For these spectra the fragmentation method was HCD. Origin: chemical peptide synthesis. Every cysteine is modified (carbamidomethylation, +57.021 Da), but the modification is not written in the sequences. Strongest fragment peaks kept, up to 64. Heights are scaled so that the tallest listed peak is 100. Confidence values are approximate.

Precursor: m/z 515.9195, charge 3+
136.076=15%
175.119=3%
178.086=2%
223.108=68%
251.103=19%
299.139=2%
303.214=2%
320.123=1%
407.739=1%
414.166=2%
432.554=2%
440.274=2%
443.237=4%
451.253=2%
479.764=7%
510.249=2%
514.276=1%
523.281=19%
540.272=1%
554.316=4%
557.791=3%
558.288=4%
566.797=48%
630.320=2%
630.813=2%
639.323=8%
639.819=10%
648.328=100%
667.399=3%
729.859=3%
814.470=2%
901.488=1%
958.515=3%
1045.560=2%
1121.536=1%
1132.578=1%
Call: SYYSSGSFLNHKR, probability 0.99
Monoisotopic mass: 1544.7372 Da
Mass error: -0.3 ppm
Intensity explained: 95%
Fragment annotation: 136.08 Y immonium, 175.12 y1, 223.11 a2, 251.10 b2, 303.21 y2, 407.74 y6^2, 414.17 b3, 432.55 y11^3, 440.27 y3, 451.25 y7^2, 479.76 y8^2, 510.25 precursor-17^3, 514.28 y9-18^2, 523.28 y9^2, 554.32 y4, 557.79 y10-18^2, 558.29 y10-17^2, 566.80 y10^2, 639.32 y11-18^2, 639.82 y11-17^2, 648.33 y11^2, 667.40 y5, 729.86 y12^2, 814.47 y6, 958.52 y8, 1045.56 y9, 1132.58 y10